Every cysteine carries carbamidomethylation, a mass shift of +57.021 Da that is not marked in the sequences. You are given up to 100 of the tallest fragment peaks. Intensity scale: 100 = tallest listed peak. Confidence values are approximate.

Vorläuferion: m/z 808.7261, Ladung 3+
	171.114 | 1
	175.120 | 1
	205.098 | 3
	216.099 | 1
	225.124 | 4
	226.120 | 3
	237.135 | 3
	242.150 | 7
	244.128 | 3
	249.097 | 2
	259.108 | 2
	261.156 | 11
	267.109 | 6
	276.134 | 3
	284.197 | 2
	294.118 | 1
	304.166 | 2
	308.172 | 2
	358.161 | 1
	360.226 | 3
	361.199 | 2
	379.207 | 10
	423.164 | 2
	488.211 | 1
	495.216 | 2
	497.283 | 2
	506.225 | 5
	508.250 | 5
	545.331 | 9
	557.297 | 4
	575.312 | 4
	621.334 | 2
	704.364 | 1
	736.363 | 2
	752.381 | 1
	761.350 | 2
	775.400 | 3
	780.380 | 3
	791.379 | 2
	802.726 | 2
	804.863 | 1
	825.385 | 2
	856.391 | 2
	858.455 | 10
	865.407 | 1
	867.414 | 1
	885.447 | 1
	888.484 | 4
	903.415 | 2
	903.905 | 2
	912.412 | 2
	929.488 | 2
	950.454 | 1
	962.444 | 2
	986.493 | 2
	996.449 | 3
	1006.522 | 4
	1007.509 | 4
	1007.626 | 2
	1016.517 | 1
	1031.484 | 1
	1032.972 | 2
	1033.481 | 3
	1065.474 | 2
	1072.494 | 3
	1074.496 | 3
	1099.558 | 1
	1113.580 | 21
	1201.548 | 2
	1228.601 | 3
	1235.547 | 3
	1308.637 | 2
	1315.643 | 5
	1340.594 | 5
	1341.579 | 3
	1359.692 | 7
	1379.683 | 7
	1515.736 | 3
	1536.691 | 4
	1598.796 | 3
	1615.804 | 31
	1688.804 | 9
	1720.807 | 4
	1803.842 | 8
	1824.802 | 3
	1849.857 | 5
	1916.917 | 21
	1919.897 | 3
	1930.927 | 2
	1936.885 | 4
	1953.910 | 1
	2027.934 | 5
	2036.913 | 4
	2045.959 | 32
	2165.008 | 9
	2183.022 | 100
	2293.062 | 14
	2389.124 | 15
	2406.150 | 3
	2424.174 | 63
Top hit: LQHELDEAEERADIAESQVNK
Reliability: 60%
Other contenders: IQHELDEAEERADIAESQVNK (confidence 40%)
These differ only by I and L, which have the same mass.
Peaks accounted for for the first candidate:
261.156	y2
360.226	y3
575.312	y5
704.364	y6
775.400	y7
888.484	y8
1359.692	y12
780.380	y14++
1688.804	y15
1803.842	y16
1916.917	y17
2045.959	y18
2183.022	y19
242.150	b2
379.207	b3
508.250	b4
621.334	b5
736.363	b6
865.407	b7
1065.474	b9
1536.691	b13
825.385	b14++
1720.807	b15
1849.857	b16
1936.885	b17
1032.972	b18++
244.128	y2-NH3
557.297	y5-H2O
986.493	y9-NH3
950.454	y17-NH3++
2027.934	y18-H2O
2165.008	y19-H2O
2293.062	y20-H2O
225.124	b2-NH3
361.199	b3-H2O
802.726	p-H2O+++
2424.174	p
216.099	int(SQ)
249.097	int(HE-H2O)
267.109	int(HE)
358.161	int(ELD)
495.216	int(HELD)
1033.481	b18++ iso1

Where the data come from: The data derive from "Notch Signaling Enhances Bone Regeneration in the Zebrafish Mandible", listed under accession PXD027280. The sample derives from Danio rerio. The sample: material: regenerating mandible tissue. Protease used: trypsin. Instrument for these spectra: Q Exactive HF. Multiply charged fragments may be listed at their singly charged m/z, since the data were charge-deconvoluted.